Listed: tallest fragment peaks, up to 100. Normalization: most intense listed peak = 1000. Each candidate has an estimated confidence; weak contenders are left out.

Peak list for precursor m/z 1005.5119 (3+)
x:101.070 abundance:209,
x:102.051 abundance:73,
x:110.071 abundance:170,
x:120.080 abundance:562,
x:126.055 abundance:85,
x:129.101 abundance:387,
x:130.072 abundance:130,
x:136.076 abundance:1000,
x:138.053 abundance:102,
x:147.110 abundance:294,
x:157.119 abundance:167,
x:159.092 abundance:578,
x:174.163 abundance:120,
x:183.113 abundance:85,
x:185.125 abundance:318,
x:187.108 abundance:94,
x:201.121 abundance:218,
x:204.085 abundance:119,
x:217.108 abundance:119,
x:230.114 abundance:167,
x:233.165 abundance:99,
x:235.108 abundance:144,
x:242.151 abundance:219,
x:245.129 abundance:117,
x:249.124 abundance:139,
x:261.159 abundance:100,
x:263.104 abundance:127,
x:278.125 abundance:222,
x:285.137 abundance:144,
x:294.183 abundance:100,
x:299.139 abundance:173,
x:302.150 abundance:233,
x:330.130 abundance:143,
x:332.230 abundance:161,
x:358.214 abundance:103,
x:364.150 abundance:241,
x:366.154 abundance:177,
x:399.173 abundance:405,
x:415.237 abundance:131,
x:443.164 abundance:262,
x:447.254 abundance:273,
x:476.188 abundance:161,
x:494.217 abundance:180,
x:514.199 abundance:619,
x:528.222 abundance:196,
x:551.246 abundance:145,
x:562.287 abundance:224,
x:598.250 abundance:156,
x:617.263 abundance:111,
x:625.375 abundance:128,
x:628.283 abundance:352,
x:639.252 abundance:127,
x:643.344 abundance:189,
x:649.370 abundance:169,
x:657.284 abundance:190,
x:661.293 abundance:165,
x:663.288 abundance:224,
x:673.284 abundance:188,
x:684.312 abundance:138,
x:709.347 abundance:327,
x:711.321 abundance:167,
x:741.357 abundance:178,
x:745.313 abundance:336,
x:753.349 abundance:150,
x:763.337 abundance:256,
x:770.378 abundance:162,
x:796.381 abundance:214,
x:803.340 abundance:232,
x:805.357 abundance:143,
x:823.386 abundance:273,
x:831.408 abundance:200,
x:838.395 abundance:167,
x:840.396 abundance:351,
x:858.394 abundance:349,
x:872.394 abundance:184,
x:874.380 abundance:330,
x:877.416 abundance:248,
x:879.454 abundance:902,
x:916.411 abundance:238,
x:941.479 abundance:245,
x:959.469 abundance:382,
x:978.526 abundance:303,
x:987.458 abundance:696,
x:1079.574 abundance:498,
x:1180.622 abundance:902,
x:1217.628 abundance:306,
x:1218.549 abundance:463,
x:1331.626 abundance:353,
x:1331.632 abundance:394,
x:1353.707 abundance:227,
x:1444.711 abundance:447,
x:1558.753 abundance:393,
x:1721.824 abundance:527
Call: VW(+15.99)LSFTHDTDILNYLTTVGLFDDGKK
Estimated probability: 0.75
Measured neutral mass: 3013.514 Da
Fragment matches:
- imm. Y, 136.076
- y8, 879.454
- y11, 1180.622
- imm. W, 159.092
- imm. F, 120.080
- b14, 1721.824
- y10, 1079.574
- b10, 1218.549
- b12, 1444.711
- b13, 1558.753
- y1-H2O, 129.101
- b16-H2O^2, 959.469
- b11, 1331.626
- y6, 709.347
- y9, 978.526
- y1, 147.110
- y4, 447.254
- b2, 302.150
- y5, 562.287
- imm. H, 110.071
- y3, 332.230
- b3, 415.237

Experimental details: Enzymatic digestion was performed using trypsin.